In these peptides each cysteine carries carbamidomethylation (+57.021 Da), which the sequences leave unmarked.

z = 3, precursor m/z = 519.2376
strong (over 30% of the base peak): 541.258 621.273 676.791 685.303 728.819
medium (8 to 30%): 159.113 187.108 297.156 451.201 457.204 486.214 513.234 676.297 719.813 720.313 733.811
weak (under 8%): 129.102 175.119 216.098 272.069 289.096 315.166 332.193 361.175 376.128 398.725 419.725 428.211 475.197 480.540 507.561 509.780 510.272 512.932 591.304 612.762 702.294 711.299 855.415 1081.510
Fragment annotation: 159.113 = a_2, 175.119 = y_1, 187.108 = b_2, 216.098 = int(SQ), 289.096 = int(QC), 297.156 = b_3-H2O, 315.166 = b_3, 376.128 = int(SQC), 428.211 = y_7++, 457.204 = y_11+++, 475.197 = b_4, 486.214 = y_12+++, 510.272 = y_4, 513.234 = precursor-H2O+++, 541.258 = y_9++, 612.762 = y_10-NH3++, 621.273 = y_10++, 676.297 = y_11-H2O++, 676.791 = y_11-NH3++, 685.303 = y_11++, 719.813 = y_12-H2O++, 720.313 = y_12-NH3++, 728.819 = y_12++, 855.415 = y_7, 1081.510 = y_9
Proposed sequence: VSQCPECGKTFSR - 99%
Modified residues: only the fixed ones
Elemental formula: C63H102N20O22S2
Share of listed intensity explained: 88%
Backbone bonds with an ion: 7 of 12
Order taken from the database: P5-E6, C7-K9, T10-S12

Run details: Conditions of this sample: run type: standard. Fragmentation was done with HCD. Origin: chemical peptide synthesis.